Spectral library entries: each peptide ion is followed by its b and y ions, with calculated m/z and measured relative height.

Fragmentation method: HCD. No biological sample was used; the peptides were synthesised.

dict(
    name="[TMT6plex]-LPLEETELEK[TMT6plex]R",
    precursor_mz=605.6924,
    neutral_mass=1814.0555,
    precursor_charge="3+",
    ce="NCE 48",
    mz=np.array([175.119, 266.692, 331.213, 343.254, 387.755, 440.307, 452.277, 502.801, 532.377, 553.391, 567.322, 631.843, 661.419, 682.434, 688.385, 736.912, 774.503, 811.476, 903.546, 912.524, 1004.594, 1041.567, 1133.636, 1262.679, 1375.763]),
    intensity=np.array([530, 300, 10, 1000, 110, 110, 10, 70, 110, 180, 30, 30, 30, 150, 30, 90, 50, 60, 20, 20, 30, 20, 30, 30, 20]),
    label=["y1", "y2²⁺", "y3²⁺", "b1", "y4²⁺", "b2", "y5²⁺", "y6²⁺", "y2", "b3", "y7²⁺", "y8²⁺", "y3", "b4", "y9²⁺", "y10²⁺", "y4", "b5", "y5", "b6", "y6", "b7", "y7", "y8", "y9"]
)

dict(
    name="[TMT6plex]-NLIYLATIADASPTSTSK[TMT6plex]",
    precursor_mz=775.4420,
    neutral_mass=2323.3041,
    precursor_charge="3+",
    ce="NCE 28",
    mz=np.array([376.276, 425.248, 463.308, 468.764, 564.355, 570.381, 651.387, 733.445, 752.435, 846.529, 849.488, 917.566, 936.520, 1007.557, 1018.613, 1122.584, 1131.698, 1193.621, 1317.762, 1475.831]),
    intensity=np.array([90, 420, 140, 60, 120, 90, 160, 160, 80, 120, 1000, 180, 240, 70, 180, 90, 30, 100, 60, 100]),
    label=["y1", "y6²⁺", "y2", "y7²⁺", "y3", "b3", "y4", "b4", "y5", "b5", "y6", "b6", "y7", "y8", "b7", "y9", "b8", "y10", "b10", "b12"]
)

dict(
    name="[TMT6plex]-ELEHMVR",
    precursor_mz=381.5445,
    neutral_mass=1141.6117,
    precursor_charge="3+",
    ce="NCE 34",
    mz=np.array([175.119, 271.647, 274.187, 359.213, 369.703, 392.710, 405.228, 472.297, 542.287, 601.339, 671.329, 738.398, 784.413]),
    intensity=np.array([679, 679, 509, 887, 226, 19, 1000, 490, 226, 547, 38, 19, 19]),
    label=["y1", "y4²⁺", "y2", "b1", "b4²⁺", "y6²⁺", "y3", "b2", "y4", "b3", "y5", "b4", "y6"]
)

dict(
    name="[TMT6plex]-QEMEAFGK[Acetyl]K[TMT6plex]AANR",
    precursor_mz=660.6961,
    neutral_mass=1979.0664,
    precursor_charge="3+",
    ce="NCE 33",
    mz=np.array([120.081, 175.119, 289.162, 358.229, 360.199, 431.236, 479.803, 487.271, 508.314, 581.848, 617.367, 681.888, 775.426, 788.494, 810.945, 811.930, 818.392, 846.463, 903.485, 965.460, 1015.621, 1162.689]),
    intensity=np.array([340, 780, 70, 430, 80, 210, 90, 520, 290, 170, 1000, 130, 430, 120, 360, 600, 450, 200, 830, 100, 130, 70]),
    label=["immonium F", "y1", "y2", "b1", "y3", "y4", "y6²⁺", "b2", "y7²⁺", "y8²⁺", "y9²⁺", "y10²⁺", "b9²⁺", "y5", "b10²⁺", "y12²⁺", "b5", "b11²⁺", "b12²⁺", "b6", "y7", "y8"]
)

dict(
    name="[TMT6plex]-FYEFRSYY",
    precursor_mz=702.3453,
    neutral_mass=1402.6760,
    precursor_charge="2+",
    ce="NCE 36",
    mz=np.array([182.081, 345.145, 377.239, 486.761, 530.277, 540.302, 588.278, 611.808, 669.345, 735.346, 816.413, 864.389, 972.514, 1027.452]),
    intensity=np.array([150, 100, 290, 260, 70, 300, 50, 90, 1000, 540, 240, 170, 20, 300]),
    label=["y1", "y2", "b1", "b5²⁺", "b6²⁺", "b2", "y4", "b7²⁺", "b3", "y5", "b4", "y6", "b5", "y7"]
)

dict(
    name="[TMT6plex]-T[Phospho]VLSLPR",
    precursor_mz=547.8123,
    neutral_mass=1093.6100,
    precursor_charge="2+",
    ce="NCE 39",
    mz=np.array([175.119, 272.172, 385.256, 411.184, 472.288, 510.253, 585.372, 623.337, 684.440]),
    intensity=np.array([920, 1000, 360, 560, 940, 110, 990, 260, 900]),
    label=["y1", "y2", "y3", "b1", "y4", "b2", "y5", "b3", "y6"]
)

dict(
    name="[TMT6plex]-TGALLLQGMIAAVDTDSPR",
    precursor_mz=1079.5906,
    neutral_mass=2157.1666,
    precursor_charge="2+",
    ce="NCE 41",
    mz=np.array([175.119, 272.172, 331.218, 359.204, 388.239, 459.276, 474.231, 572.361, 575.278, 685.445, 690.305, 789.374, 798.529, 860.411, 926.587, 931.448, 983.609, 1044.532, 1114.649, 1175.573, 1227.733, 1232.594, 1298.770, 1360.653, 1473.737, 1586.821]),
    intensity=np.array([350, 220, 180, 860, 360, 1000, 40, 900, 490, 580, 50, 20, 220, 40, 100, 60, 170, 30, 80, 20, 20, 80, 20, 40, 50, 20]),
    label=["y1", "y2", "b1", "y3", "b2", "b3", "y4", "b4", "y5", "b5", "y6", "y7", "b6", "y8", "b7", "y9", "b8", "y10", "b9", "y11", "b10", "y12", "b11", "y13", "y14", "y15"]
)

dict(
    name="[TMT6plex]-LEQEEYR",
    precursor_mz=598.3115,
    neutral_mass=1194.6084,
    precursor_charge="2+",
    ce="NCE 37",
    mz=np.array([175.119, 338.182, 343.254, 467.225, 472.297, 596.267, 600.355, 724.326, 729.398, 853.369, 858.441, 1021.504]),
    intensity=np.array([510, 1000, 220, 160, 330, 30, 230, 170, 530, 200, 810, 190]),
    label=["y1", "y2", "b1", "y3", "b2", "y4", "b3", "y5", "b4", "y6", "b5", "b6"]
)

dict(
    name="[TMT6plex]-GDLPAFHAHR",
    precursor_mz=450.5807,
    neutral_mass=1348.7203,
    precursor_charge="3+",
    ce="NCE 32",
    mz=np.array([175.119, 260.641, 287.192, 312.178, 334.175, 369.693, 383.215, 402.219, 418.220, 474.762, 484.264, 515.303, 519.782, 520.274, 588.312, 612.355, 667.342, 683.393, 738.379, 830.461, 835.432, 1038.557]),
    intensity=np.array([460, 420, 20, 180, 140, 20, 670, 580, 150, 50, 110, 1000, 60, 640, 40, 100, 330, 690, 240, 350, 130, 20]),
    label=["y1", "y4²⁺", "b1", "y2", "y5²⁺", "y6²⁺", "y3", "b2", "y7²⁺", "y8²⁺", "b7²⁺", "b3", "b8²⁺", "y4", "b9²⁺", "b4", "y5", "b5", "y6", "b6", "y7", "b8"]
)

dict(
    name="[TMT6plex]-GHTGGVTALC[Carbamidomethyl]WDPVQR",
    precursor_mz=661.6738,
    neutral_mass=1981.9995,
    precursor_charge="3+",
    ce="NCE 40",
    mz=np.array([175.119, 212.629, 250.153, 263.153, 287.192, 291.664, 303.178, 320.174, 369.708, 420.232, 424.251, 455.751, 499.299, 525.298, 582.320, 614.326, 639.341, 738.410, 800.405, 839.457, 910.494, 960.436, 1023.578, 1073.520, 1144.557, 1245.604]),
    intensity=np.array([160, 30, 10, 50, 30, 100, 40, 430, 130, 80, 170, 80, 1000, 50, 70, 60, 230, 70, 70, 40, 50, 100, 10, 40, 20, 10]),
    label=["y1", "b2²⁺", "y4²⁺", "b3²⁺", "b1", "b4²⁺", "y2", "b5²⁺", "b6²⁺", "b7²⁺", "b2", "b8²⁺", "y4", "b3", "b4", "y5", "b5", "b6", "y6", "b7", "b8", "y7", "b9", "y8", "y9", "y10"]
)

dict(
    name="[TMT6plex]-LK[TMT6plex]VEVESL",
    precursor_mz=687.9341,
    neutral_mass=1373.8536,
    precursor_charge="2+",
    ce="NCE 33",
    mz=np.array([132.102, 219.134, 343.254, 348.177, 447.245, 464.815, 514.349, 578.871, 622.387, 700.512, 799.581, 928.623, 1027.692, 1032.614, 1156.734]),
    intensity=np.array([40, 90, 70, 20, 10, 540, 360, 1000, 540, 30, 20, 50, 40, 40, 30]),
    label=["y1", "y2", "b1", "y3", "y4", "b4²⁺", "b5²⁺", "b6²⁺", "b7²⁺", "b2", "b3", "b4", "b5", "y7", "b6"]
)

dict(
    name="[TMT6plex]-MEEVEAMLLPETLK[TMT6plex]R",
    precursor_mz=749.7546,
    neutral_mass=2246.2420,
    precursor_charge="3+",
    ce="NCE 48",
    mz=np.array([175.119, 323.234, 361.211, 373.758, 486.806, 490.253, 532.377, 543.348, 619.296, 645.461, 718.364, 746.509, 847.407, 875.551, 918.444, 972.604, 1049.484, 1085.688, 1162.569, 1198.772, 1329.812, 1400.850]),
    intensity=np.array([860, 20, 340, 120, 180, 380, 50, 50, 930, 30, 570, 90, 1000, 30, 780, 340, 180, 50, 30, 40, 10, 30]),
    label=["y1", "y3²⁺", "b1", "y4²⁺", "y6²⁺", "b2", "y2", "y7²⁺", "b3", "y3", "b4", "y4", "b5", "y5", "b6", "y6", "b7", "y7", "b8", "y8", "y9", "y10"]
)

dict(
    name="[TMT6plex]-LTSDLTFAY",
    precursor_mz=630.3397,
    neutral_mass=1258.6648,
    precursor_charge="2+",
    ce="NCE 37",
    mz=np.array([182.081, 253.118, 343.254, 444.302, 531.334, 646.361, 759.445, 860.493, 1007.561, 1078.598]),
    intensity=np.array([281, 125, 83, 73, 62, 1000, 479, 729, 83, 31]),
    label=["y1", "y2", "b1", "b2", "b3", "b4", "b5", "b6", "b7", "b8"]
)

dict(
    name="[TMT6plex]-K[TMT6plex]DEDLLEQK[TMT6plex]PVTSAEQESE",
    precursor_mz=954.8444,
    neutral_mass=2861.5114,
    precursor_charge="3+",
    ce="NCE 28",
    mz=np.array([148.060, 235.092, 351.731, 364.135, 416.252, 473.766, 492.194, 530.308, 586.850, 587.428, 621.236, 651.371, 692.273, 715.401, 779.305, 880.353, 894.030, 942.556, 946.525, 992.090, 1042.614, 1076.474, 1086.130, 1121.649, 1172.693, 1186.170, 1250.199, 1301.735, 1314.720, 1433.732]),
    intensity=np.array([100, 200, 160, 40, 40, 350, 90, 90, 160, 10, 30, 170, 20, 110, 30, 30, 1000, 30, 230, 210, 120, 160, 80, 120, 40, 240, 90, 20, 50, 10]),
    label=["y1", "y2", "b2²⁺", "y3", "b3²⁺", "b4²⁺", "y4", "b5²⁺", "b6²⁺", "b1", "y5", "b7²⁺", "y6", "b8²⁺", "y7", "y8", "b9²⁺", "b10²⁺", "b4", "b11²⁺", "b12²⁺", "y10", "b13²⁺", "b14²⁺", "b6", "b15²⁺", "b16²⁺", "b7", "b17²⁺", "y11"]
)